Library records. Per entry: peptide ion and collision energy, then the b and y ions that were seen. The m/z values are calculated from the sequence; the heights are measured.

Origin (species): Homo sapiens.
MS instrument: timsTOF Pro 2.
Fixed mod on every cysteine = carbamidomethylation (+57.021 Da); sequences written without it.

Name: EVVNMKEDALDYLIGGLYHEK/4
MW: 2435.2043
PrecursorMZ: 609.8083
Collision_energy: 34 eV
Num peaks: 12
413.21 61 y3
576.28 49 y4
596.82 100 y10++
746.38 53 y6
746.40 15 y13++
803.40 79 y7
916.49 63 y8
945.43 54 b8
1016.47 39 b9
1029.57 46 y9
1129.56 16 b10
1244.58 45 b11

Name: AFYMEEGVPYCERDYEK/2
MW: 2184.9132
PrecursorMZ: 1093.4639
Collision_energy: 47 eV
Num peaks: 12
382.18 52 b3
439.22 66 y3
554.25 61 y4
642.26 100 b5
710.35 70 y5
771.30 43 b6
828.32 57 b7
839.39 26 y6
927.39 51 b8
999.42 73 y7
1259.54 60 y9
1415.63 33 y11

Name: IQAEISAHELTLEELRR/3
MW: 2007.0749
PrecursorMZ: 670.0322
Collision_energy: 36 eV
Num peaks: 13
242.15 60 b2
313.19 86 b3
442.23 49 b4
648.36 67 y10++
683.88 43 y11++
727.39 44 y12++
783.93 26 y13++
848.45 100 y14++
883.97 94 y15++
916.52 42 y7
948.00 58 y16++
1029.61 4 y8
1295.71 21 y10

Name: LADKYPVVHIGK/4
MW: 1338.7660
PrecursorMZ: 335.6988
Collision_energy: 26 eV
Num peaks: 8
300.16 100 b3
317.22 65 y3
454.28 73 y4
553.35 85 y5
597.34 95 b11++
652.41 57 y6
749.47 80 y7
912.53 33 y8

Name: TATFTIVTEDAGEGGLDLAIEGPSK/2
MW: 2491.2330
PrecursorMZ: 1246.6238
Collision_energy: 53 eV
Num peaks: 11
331.20 38 y3
388.22 37 y4
421.21 65 b4
630.35 100 y6
701.38 19 y7
734.41 41 b7
929.49 20 y9
1042.58 41 y10
1099.60 23 y11
1150.56 56 b11
1285.66 6 y13

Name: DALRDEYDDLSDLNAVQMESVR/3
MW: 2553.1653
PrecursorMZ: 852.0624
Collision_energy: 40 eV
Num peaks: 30
300.16 36 b3
361.22 58 y3
424.72 61 y7++
456.26 72 b4
489.71 61 b8++
490.26 38 y4
547.23 61 b9++
603.77 47 b10++
621.30 49 y5
647.28 54 b11++
700.33 67 b6
704.80 46 b12++
749.36 93 y6
761.34 57 b13++
818.36 38 b14++
846.40 100 y15++
848.43 66 y7
853.88 72 b15++
863.39 40 b7
919.47 81 y8
978.42 51 b8
1032.96 34 b18++
1033.51 73 y9
1093.44 55 b9
1146.59 26 y10
1190.53 70 b21++
1206.53 15 b10
1261.62 21 y11
1348.65 46 y12
1408.59 11 b12